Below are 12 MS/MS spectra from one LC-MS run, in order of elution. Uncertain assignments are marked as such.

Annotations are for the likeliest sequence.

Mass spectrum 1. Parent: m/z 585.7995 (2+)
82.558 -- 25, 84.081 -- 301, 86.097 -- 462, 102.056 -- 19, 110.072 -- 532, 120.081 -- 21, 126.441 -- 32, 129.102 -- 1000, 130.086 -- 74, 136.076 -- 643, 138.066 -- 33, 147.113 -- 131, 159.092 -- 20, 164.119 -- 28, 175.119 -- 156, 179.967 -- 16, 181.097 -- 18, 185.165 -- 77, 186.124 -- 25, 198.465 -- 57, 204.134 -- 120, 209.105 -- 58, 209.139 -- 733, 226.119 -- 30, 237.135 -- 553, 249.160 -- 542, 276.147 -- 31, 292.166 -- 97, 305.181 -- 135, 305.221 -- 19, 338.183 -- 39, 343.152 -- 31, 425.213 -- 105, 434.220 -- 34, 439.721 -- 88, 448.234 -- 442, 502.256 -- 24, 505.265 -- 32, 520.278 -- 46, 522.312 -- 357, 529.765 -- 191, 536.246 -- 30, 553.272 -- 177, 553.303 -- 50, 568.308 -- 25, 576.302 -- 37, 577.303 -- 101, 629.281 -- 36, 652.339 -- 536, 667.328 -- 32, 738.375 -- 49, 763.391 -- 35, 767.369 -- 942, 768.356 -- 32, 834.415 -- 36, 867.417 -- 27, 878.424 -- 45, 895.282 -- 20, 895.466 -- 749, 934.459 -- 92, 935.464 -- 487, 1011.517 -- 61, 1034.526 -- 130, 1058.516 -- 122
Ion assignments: 84.081 [imm K-NH3]; 102.056 [imm E]; 110.072 [imm H]; 129.102 [y1-H2O]; 130.086 [y1-NH3]; 147.113 [y1]; 159.092 [imm W]; 186.124 [y2-H2O]; 204.134 [y2]; 209.139 [a2]; 237.135 [b2]; 305.181 [y3]; 338.183 [b3]; 434.220 [y4]; 505.265 [y5]; 576.302 [y6]; 934.459 [y9]
Peptide: HVTAWAAETGK, probability 95%
Calculated mass: 1169.5829 Da
Precursor mass error: +1.3 ppm
Source protein: PH domain-containing protein (SMACR_00211, A0A8S9A1B3)
Taxon: Sordaria macrospora
Peptide ends: one end was not made by the enzyme

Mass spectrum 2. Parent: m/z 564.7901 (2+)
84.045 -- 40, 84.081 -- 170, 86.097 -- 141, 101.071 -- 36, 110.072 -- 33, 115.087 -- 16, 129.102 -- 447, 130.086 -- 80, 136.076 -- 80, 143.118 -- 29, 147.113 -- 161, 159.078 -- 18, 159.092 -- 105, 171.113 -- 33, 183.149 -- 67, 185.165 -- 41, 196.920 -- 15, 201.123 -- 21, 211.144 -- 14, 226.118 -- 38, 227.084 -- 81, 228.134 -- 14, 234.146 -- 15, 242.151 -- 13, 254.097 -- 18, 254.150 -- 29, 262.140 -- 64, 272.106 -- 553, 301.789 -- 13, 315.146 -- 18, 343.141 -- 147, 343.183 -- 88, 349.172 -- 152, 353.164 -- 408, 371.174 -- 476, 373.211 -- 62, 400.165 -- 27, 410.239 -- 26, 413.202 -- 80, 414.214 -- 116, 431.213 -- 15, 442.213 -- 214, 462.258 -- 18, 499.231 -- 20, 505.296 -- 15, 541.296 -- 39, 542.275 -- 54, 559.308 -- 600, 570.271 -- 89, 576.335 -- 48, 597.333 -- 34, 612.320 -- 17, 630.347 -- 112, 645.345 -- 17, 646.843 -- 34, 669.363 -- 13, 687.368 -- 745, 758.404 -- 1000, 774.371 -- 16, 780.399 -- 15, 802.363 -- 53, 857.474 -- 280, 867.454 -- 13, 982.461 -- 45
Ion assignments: 84.081 [imm K-NH3]; 86.097 [imm L/I]; 129.102 [y1-H2O]; 130.086 [y1-NH3]; 143.118 [internal VA-CO]; 147.113 [y1]; 171.113 [internal VA]; 183.149 [internal PL-CO]; 201.123 [internal LS]; 211.144 [internal PL]; 226.118 [internal GAP]; 228.134 [internal VAG]; 254.097 [b2-H2O]; 262.140 [y2]; 272.106 [b2]; 343.183 [a3]; 349.172 [y3]; 353.164 [b3-H2O]; 371.174 [b3]; 413.202 [internal PLSD]; 414.214 [a4]; 442.213 [b4]; 462.258 [y4]; 499.231 [b5]; 541.296 [y5-H2O]; 542.275 [a6]; 559.308 [y5]; 570.271 [b6]; 630.347 [y6]; 669.363 [y7-H2O]; 687.368 [y7]; 758.404 [y8]; 857.474 [y9]; 982.461 [b10]
Peptide: C[+39.9949]KVAGAPLSDK, probability 75%; alternatively none of these, probability 25%

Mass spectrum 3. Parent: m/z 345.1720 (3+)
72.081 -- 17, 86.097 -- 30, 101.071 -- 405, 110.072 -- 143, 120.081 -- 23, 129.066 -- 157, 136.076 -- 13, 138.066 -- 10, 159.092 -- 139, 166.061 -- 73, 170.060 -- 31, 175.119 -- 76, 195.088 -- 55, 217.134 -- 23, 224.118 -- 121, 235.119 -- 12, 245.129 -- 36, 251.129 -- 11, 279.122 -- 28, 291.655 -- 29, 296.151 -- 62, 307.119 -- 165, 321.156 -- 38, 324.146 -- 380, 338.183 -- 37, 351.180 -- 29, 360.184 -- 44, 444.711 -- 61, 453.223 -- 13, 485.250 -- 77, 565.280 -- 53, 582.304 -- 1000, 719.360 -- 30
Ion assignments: 101.071 [a2]; 110.072 [imm H]; 120.081 [imm F]; 129.066 [b2]; 136.076 [imm Y]; 159.092 [imm W]; 175.119 [y1]; 217.134 [internal PF-CO]; 235.119 [internal HP]; 245.129 [internal PF]; 291.655 [y4++]; 296.151 [internal WH-CO]; 321.156 [y2-NH3]; 324.146 [internal WH]; 338.183 [y2]; 360.184 [y5++]; 444.711 [y6-NH3++]; 453.223 [y6++]; 485.250 [y3]; 565.280 [y4-NH3]; 582.304 [y4]; 719.360 [y5]
Peptide: GAWHPFYR, probability 99%
Calculated mass: 1032.4930 Da
Precursor mass error: +1.1 ppm
Source protein: alpha-glucosidase (SMACR_08660, A0A8S8ZKC9)
Taxon: Sordaria macrospora
Peptide ends: one end was not made by the enzyme

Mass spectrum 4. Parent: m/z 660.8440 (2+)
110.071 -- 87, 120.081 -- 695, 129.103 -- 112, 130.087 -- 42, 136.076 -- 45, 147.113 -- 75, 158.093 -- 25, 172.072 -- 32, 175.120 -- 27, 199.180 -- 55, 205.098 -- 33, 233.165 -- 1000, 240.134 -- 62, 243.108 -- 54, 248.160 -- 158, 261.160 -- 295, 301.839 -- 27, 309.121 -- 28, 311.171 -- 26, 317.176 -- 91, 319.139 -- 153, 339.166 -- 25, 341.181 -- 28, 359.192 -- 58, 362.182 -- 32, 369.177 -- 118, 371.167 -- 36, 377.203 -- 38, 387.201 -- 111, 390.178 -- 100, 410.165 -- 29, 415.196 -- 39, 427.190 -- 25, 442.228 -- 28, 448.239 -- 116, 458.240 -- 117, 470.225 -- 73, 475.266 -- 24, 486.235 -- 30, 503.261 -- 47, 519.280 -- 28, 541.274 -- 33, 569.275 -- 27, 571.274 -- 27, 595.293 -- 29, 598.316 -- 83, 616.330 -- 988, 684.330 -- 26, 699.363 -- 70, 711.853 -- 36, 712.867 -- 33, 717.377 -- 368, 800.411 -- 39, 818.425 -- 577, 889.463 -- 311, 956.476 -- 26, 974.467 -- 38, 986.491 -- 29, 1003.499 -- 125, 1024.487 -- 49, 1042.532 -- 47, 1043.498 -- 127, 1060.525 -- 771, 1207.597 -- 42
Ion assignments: 120.081 [imm F]; 129.103 [y1-H2O]; 130.087 [y1-NH3]; 147.113 [y1]; 172.072 [internal GN]; 205.098 [internal FG]; 233.165 [a2]; 240.134 [internal PAA]; 243.108 [internal GNA]; 248.160 [y2]; 261.160 [b2]; 319.139 [internal FGN]; 341.181 [internal TPAA]; 359.192 [y7++]; 369.177 [internal PAAE]; 377.203 [y3]; 390.178 [internal FGNA]; 415.196 [b4-NH3]; 448.239 [y4]; 470.225 [internal PAAET]; 475.266 [a5]; 486.235 [b5-NH3]; 503.261 [b5]; 519.280 [y5]; 595.293 [y12-H2O++]; 598.316 [y6-H2O]; 616.330 [y6]; 699.363 [y7-H2O]; 717.377 [y7]; 800.411 [y8-H2O]; 818.425 [y8]; 889.463 [y9]; 1003.499 [y10]; 1043.498 [y11-NH3]; 1060.525 [y11]; 1207.597 [y12]
Peptide: LFGNATTPAAETK, probability 99%
Calculated mass: 1319.6721 Da
Precursor mass error: +1.0 ppm
Source protein: RanBD1 domain-containing protein (SMACR_06564, A0A8S8ZUH4)
Taxon: Sordaria macrospora
Peptide ends: one end was not made by the enzyme

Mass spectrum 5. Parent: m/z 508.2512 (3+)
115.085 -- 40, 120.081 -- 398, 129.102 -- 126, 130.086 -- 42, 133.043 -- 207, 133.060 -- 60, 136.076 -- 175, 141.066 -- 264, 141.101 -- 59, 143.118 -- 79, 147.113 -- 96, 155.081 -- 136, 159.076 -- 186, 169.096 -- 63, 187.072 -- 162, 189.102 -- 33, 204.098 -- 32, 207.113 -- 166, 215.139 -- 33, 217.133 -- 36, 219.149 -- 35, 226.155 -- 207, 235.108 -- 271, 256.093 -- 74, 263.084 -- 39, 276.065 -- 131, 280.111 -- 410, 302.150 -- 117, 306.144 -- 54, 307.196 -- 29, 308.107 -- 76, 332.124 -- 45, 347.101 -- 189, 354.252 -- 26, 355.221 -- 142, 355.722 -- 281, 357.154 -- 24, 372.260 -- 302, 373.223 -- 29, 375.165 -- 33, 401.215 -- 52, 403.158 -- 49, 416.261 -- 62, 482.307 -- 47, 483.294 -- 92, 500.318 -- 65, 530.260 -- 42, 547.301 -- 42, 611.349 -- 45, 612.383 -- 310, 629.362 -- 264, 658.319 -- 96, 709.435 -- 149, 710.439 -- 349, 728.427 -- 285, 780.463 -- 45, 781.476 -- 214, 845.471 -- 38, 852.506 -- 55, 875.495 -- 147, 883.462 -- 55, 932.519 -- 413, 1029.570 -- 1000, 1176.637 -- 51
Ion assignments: 120.081 [imm F]; 129.102 [y1-H2O]; 130.086 [y1-NH3]; 133.043 [imm C(cam)]; 147.113 [y1]; 155.081 [internal PG]; 159.076 [a2]; 187.072 [b2]; 226.155 [internal PK]; 276.065 [internal DC[+57.0215]]; 280.111 [internal C[+57.0215]F-CO]; 302.150 [internal FPG]; 308.107 [internal C[+57.0215]F]; 347.101 [b3]; 354.252 [y3-H2O]; 372.260 [y3]; 401.215 [internal PGFV]; 482.307 [y4-H2O]; 483.294 [y4-NH3]; 500.318 [y4]; 530.260 [internal PGFVE]; 611.349 [y5-H2O]; 629.362 [y5]; 658.319 [internal PGFVEQ]; 728.427 [y6]; 875.495 [y7]; 932.519 [y8]; 1029.570 [y9]; 1176.637 [y10]
Peptide: ADC[+57.0215]FPGFVEQPKK, probability 99%
Calculated mass: 1521.7286 Da
Precursor mass error: +2.1 ppm
Source protein: DUF1909-domain-containing protein (SMACR_05761, A0A8S8ZRR1)
Taxon: Sordaria macrospora
Peptide ends: one end was not made by the enzyme

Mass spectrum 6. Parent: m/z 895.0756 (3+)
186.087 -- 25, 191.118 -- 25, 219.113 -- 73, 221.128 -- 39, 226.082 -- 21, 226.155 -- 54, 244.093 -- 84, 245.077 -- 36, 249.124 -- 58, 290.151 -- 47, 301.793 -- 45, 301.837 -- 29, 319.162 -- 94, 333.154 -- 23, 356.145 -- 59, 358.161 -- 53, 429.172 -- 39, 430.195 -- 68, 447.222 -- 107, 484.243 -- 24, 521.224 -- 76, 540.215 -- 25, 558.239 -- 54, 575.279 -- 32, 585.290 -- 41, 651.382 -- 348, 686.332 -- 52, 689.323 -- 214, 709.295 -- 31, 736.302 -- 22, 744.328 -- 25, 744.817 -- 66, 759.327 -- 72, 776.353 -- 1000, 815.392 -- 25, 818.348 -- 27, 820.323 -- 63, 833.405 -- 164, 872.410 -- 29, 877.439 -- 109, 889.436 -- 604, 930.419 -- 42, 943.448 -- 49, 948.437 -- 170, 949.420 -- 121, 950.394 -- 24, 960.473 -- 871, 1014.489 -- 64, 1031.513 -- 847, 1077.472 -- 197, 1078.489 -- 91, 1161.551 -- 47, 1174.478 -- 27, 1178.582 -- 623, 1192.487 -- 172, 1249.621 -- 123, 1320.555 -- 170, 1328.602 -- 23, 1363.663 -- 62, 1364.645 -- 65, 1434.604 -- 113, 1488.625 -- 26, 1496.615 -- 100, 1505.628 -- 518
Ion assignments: 186.087 [internal NA]; 191.118 [internal AF-CO]; 219.113 [internal AF]; 221.128 [internal TF-CO]; 226.155 [b2]; 244.093 [internal N[+0.9840]Q]; 245.077 [internal DE]; 249.124 [internal TF]; 290.151 [internal AFA]; 319.162 [y3]; 333.154 [internal NAF]; 356.145 [internal PEE]; 429.172 [internal N[+0.9840]QNA]; 430.195 [y4-NH3]; 447.222 [y4]; 484.243 [b4]; 558.239 [internal PEETT]; 575.279 [y5]; 585.290 [b5]; 686.332 [b6]; 689.323 [y6]; 709.295 [b12-NH3++]; 744.328 [b13-H2O++]; 744.817 [b13-NH3++]; 759.327 [y7-NH3]; 776.353 [y7]; 815.392 [b7-H2O]; 818.348 [b14-NH3++]; 833.405 [b7]; 872.410 [y8-NH3]; 889.436 [y8]; 930.419 [b8-H2O]; 943.448 [y9-NH3]; 948.437 [b8]; 960.473 [y9]; 1014.489 [y10-NH3]; 1031.513 [y10]; 1077.472 [b9]; 1161.551 [y11-NH3]; 1174.478 [b10-H2O]; 1178.582 [y11]; 1192.487 [b10]; 1249.621 [y12]; 1320.555 [b11]; 1363.663 [y13]; 1434.604 [b12]; 1488.625 [b13-NH3]; 1505.628 [b13]
Peptide: KPEETTFDEN[+0.9840]QNAFAAISNQQGDK, probability 95%
Calculated mass: 2682.2045 Da
Precursor mass error: +0.2 ppm
Source protein: Fucose-specific lectin (SMACR_08704, A0A8S8ZP26)
Taxon: Sordaria macrospora

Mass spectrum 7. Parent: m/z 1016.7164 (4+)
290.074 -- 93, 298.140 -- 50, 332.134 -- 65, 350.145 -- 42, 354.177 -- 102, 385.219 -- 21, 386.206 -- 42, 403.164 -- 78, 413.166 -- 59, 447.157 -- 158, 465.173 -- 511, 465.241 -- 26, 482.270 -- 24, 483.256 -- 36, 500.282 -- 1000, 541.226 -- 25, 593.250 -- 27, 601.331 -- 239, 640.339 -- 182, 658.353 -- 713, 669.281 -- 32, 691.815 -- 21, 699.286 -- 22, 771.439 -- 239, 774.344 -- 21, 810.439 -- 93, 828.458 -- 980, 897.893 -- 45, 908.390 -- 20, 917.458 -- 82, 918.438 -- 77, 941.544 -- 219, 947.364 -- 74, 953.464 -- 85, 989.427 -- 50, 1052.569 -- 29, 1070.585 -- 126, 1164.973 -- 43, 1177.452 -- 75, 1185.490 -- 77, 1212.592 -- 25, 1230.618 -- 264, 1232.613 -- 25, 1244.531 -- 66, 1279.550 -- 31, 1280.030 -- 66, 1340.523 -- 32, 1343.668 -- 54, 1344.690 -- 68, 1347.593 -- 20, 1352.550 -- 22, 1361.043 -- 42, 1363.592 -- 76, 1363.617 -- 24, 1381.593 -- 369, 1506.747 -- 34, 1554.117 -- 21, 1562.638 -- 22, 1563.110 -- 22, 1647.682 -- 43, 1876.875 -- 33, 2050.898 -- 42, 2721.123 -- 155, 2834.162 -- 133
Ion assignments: 298.140 [internal PAE]; 332.134 [b3-H2O]; 350.145 [b3]; 354.177 [internal PQQ]; 385.219 [y3-H2O]; 386.206 [y3-NH3]; 403.164 [internal LC[+57.0215]E]; 413.166 [internal PAED]; 447.157 [b4-H2O]; 465.173 [b4]; 482.270 [y4-H2O]; 483.256 [y4-NH3]; 500.282 [y4]; 541.226 [internal PAEDQ]; 593.250 [b10++]; 601.331 [y5]; 640.339 [y6-H2O]; 658.353 [y6]; 669.281 [internal PAEDQQ]; 699.286 [b6]; 771.439 [y7]; 810.439 [y8-H2O]; 828.458 [y8]; 941.544 [y9]; 1052.569 [y10-H2O]; 1070.585 [y10]; 1185.490 [b10]; 1212.592 [y11-H2O]; 1230.618 [y11]; 1279.550 [b22++]; 1352.550 [b23-NH3++]; 1363.592 [b12-H2O]; 1506.747 [y13]; 2721.123 [b23]
Peptide: HPDDPHKDNEPVPAEDQQYDTEYLC[+57.0215]EIGIGTPQQK, probability 90%
Calculated mass: 4062.8178 Da
Precursor mass error: +4.6 ppm
Source protein: Peptidase A1 domain-containing protein (SMACR_07843, A0A8S8ZLD4)
Taxon: Sordaria macrospora
Peptide ends: one end was not made by the enzyme

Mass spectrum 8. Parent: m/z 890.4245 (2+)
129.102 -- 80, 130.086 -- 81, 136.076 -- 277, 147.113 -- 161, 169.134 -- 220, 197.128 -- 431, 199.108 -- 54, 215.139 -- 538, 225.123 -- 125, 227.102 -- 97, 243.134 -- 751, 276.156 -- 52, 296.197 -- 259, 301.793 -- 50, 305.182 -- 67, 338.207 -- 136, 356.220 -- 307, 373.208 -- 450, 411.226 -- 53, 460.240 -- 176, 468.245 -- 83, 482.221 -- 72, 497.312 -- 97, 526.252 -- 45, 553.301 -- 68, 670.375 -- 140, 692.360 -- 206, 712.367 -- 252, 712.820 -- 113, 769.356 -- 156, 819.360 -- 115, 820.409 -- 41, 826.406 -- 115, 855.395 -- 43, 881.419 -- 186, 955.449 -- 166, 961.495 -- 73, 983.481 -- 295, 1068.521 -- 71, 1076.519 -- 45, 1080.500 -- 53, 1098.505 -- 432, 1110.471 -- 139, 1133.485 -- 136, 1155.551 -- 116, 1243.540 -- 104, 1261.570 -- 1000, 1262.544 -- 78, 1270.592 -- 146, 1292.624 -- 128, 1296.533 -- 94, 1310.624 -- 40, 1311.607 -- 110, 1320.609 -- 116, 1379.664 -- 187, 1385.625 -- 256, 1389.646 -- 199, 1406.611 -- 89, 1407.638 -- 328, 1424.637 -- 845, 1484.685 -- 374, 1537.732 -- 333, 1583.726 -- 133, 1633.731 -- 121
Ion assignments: 129.102 [y1-H2O]; 130.086 [y1-NH3]; 136.076 [imm Y]; 147.113 [y1]; 199.108 [internal PE-CO]; 215.139 [a2]; 225.123 [b2-H2O]; 227.102 [internal PE]; 243.134 [b2]; 276.156 [y2]; 338.207 [b3-H2O]; 356.220 [b3]; 373.208 [y3]; 460.240 [y4]; 553.301 [internal LLYY]; 670.375 [y6]; 712.820 [y11++]; 769.356 [y12++]; 819.360 [b6]; 881.419 [parent-H2O++]; 961.495 [y8]; 1080.500 [y9-H2O]; 1098.505 [y9]; 1110.471 [b8]; 1261.570 [y10]; 1292.624 [a10]; 1320.609 [b10]; 1389.646 [b11-H2O]; 1406.611 [y11-H2O]; 1407.638 [b11]; 1424.637 [y11]; 1537.732 [y12]; 1633.731 [b13]
Peptide: ELLYYDYQPLSPEK with a sodium ion in place of a proton (+21.982 Da); the site is not settled, probability 90%
Source protein: Formate dehydrogenase (SMACR_02657, A0A8S9A2M9)
Taxon: Sordaria macrospora

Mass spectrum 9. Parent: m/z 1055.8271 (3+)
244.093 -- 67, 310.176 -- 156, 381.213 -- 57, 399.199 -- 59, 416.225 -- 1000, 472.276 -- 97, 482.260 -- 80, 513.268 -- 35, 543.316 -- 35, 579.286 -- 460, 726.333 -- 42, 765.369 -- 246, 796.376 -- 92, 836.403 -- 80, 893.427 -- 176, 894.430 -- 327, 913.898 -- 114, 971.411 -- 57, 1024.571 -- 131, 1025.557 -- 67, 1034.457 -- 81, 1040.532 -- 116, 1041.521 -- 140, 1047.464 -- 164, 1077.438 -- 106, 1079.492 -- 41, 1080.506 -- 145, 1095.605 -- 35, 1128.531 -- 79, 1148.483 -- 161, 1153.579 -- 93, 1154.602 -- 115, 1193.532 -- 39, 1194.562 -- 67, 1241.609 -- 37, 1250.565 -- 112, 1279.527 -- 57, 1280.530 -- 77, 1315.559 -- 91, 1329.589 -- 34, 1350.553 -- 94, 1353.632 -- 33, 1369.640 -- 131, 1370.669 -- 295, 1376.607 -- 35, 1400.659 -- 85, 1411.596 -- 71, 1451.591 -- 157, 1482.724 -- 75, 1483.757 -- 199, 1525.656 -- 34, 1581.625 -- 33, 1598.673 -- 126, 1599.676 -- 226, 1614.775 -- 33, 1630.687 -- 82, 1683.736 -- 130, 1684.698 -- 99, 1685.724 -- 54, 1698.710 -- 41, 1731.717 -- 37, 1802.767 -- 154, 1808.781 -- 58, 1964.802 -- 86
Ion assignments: 399.199 [y4-NH3]; 416.225 [y4]; 579.286 [y5]; 765.369 [y6]; 836.403 [y7]; 893.427 [y8]; 894.430 [b10-H2O]; 1040.532 [b11]; 1079.492 [y9]; 1153.579 [b12]; 1193.532 [y10]; 1250.565 [y11]; 1376.607 [y26++]
Peptide: LDALRDGGGGQLSEIGTNC[+57.0215]GNWGAWYPGSR isolated at M+1, probability 90%
Calculated mass: 3163.4530 Da
Source protein: laccase (SMACR_08663, A0A8S8ZMV0)
Taxon: Sordaria macrospora

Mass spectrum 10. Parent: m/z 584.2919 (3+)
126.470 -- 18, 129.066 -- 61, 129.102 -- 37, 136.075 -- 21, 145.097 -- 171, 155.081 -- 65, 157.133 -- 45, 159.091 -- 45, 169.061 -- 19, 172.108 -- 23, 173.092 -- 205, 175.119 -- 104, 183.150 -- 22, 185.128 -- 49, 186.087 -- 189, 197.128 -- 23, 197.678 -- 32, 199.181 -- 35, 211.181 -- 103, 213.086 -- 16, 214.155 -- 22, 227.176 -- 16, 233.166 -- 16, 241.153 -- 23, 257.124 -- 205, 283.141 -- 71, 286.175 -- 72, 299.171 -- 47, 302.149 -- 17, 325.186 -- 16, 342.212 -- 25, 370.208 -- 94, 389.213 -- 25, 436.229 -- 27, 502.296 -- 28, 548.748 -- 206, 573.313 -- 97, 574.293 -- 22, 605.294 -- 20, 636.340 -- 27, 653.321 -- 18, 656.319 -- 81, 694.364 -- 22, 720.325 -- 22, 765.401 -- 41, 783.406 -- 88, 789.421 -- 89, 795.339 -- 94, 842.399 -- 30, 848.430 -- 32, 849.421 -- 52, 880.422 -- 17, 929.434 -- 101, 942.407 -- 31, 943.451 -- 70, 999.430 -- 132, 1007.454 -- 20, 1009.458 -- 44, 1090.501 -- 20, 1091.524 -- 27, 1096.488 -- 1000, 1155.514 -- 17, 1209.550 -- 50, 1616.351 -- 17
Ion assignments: 129.066 [internal AG]; 145.097 [a2]; 155.081 [b2-H2O]; 157.133 [internal AI-CO]; 173.092 [b2]; 175.119 [y1]; 185.128 [internal AI]; 186.087 [internal GQ]; 257.124 [internal AGQ]; 286.175 [b3]; 299.171 [internal GQI]; 302.149 [internal PGF]; 370.208 [internal IAGQ]; 389.213 [y3]; 502.296 [y4]; 548.748 [y9++]; 605.294 [y10++]; 795.339 [y6]; 942.407 [y7]; 999.430 [y8]; 1096.488 [y9]
Peptide: TAIAGQIPGFC[+119.0041]ALVDR, probability 90%
Calculated mass: 1749.8542 Da
Precursor mass error: -0.2 ppm
Source protein: Protein phosphatase PP2A regulatory subunit A (SMACR_01919, A0A8S8ZHQ9)
Taxon: Sordaria macrospora

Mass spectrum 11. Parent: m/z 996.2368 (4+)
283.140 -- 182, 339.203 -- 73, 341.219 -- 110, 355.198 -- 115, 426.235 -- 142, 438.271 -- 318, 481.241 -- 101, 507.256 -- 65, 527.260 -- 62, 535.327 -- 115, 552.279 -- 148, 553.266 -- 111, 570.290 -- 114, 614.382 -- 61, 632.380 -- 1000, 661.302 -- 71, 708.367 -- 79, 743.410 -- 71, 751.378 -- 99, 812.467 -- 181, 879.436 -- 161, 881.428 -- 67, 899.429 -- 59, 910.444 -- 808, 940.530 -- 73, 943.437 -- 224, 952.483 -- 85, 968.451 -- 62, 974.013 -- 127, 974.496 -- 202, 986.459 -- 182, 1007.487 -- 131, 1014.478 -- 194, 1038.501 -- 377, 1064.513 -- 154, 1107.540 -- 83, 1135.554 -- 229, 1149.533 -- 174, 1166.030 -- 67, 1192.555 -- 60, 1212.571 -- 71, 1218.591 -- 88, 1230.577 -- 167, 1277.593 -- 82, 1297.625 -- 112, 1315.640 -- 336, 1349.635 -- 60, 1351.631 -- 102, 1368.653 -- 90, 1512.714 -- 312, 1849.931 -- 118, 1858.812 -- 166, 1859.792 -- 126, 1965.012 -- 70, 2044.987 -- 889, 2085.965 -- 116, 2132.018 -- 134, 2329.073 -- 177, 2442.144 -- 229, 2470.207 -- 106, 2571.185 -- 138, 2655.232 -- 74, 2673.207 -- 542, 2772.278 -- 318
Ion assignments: 283.140 [internal PGQ]; 339.203 [internal PGIA]; 341.219 [y3]; 355.198 [internal PSVA]; 426.235 [internal PGIAS]; 438.271 [y4]; 481.241 [b5-H2O]; 507.256 [internal PPPTGG]; 527.260 [internal PFPGQ]; 535.327 [y5]; 552.279 [b6-H2O]; 553.266 [b6-NH3]; 570.290 [b6]; 632.380 [y6]; 661.302 [internal PMTSPF]; 812.467 [y8-H3PO4]; 881.428 [b9-H2O]; 899.429 [b9]; 910.444 [y8]; 940.530 [y10-H3PO4]; 968.451 [b10-H2O]; 974.013 [y20-H3PO4++]; 986.459 [b10]; 1014.478 [y20-NH3++]; 1038.501 [y10]; 1149.533 [y11-NH3]; 1212.571 [b12-H2O]; 1230.577 [b12]; 1277.593 [y12-NH3]; 1512.714 [b15]; 2044.987 [y20]; 2470.207 [y25]
Peptide: NTPSVAPMTSPFPGQPGIASPPPTGGPFQQGAPT[+79.9663]PPPPPK, probability 90%
Calculated mass: 3980.9172 Da
Precursor mass error: +0.2 ppm
Source protein: Protein transport protein SEC31 (SMACR_06728, A0A8S8ZL78)
Taxon: Sordaria macrospora

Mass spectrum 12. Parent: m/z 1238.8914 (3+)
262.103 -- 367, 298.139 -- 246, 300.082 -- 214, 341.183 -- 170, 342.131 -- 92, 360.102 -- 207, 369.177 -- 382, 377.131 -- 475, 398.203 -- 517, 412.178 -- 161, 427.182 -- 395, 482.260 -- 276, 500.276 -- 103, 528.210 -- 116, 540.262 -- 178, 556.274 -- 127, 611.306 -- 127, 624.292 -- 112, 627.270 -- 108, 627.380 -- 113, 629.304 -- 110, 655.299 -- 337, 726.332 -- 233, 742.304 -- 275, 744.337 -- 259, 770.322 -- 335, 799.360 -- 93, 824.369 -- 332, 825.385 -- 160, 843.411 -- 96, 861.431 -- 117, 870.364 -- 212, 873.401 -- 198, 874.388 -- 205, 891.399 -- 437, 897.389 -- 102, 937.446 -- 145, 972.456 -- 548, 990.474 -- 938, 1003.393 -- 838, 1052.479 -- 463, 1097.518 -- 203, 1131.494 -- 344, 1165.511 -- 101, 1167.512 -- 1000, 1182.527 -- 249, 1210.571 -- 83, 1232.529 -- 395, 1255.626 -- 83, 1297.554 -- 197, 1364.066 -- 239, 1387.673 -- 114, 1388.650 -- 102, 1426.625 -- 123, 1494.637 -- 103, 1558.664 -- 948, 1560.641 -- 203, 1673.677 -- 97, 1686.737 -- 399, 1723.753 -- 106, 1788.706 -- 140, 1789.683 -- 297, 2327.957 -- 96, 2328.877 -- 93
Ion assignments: 262.103 [y2]; 298.139 [internal PEA]; 360.102 [y3-NH3]; 369.177 [b4-H2O]; 377.131 [y3]; 398.203 [internal PSVN]; 412.178 [internal NPEA]; 427.182 [internal PEAE]; 482.260 [b5-H2O]; 500.276 [b5]; 528.210 [internal PEDW]; 540.262 [internal PEAEI]; 611.306 [b6-H2O]; 624.292 [internal PSVNPE]; 627.270 [internal PEDWV]; 629.304 [b6]; 726.332 [b7-H2O]; 742.304 [internal PEDWVD]; 744.337 [b7]; 873.401 [b8-H2O]; 891.399 [b8]; 972.456 [b9-H2O]; 990.474 [b9]; 1003.393 [y8]; 1131.494 [y9]; 1232.529 [y10]; 1255.626 [b12-H2O]; 1387.673 [b13]; 1558.664 [y13]; 1673.677 [y14]; 1788.706 [y15]; 2327.957 [y20]
Peptide: EGSLLEDFVPSVNPEAEIDDPNDTKPEDWVDQD, probability 90%
Calculated mass: 3713.6381 Da
Precursor mass error: +3.9 ppm
Source protein: Calcium-binding protein cnx1 (SMACR_04852, A0A8S8ZU24)
Taxon: Sordaria macrospora
Peptide ends: one end was not made by the enzyme

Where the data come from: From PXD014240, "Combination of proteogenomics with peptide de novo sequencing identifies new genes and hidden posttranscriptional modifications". The sample analysed here came from Sordaria macrospora. Experimental condition: strain: R19027 (wild type); genotype: wild type; genome: PRJNA391581; material: mycelium; time: 7 days; medium: BMM liquid medium; method: trypsin digestion, pH 8. Protease: trypsin.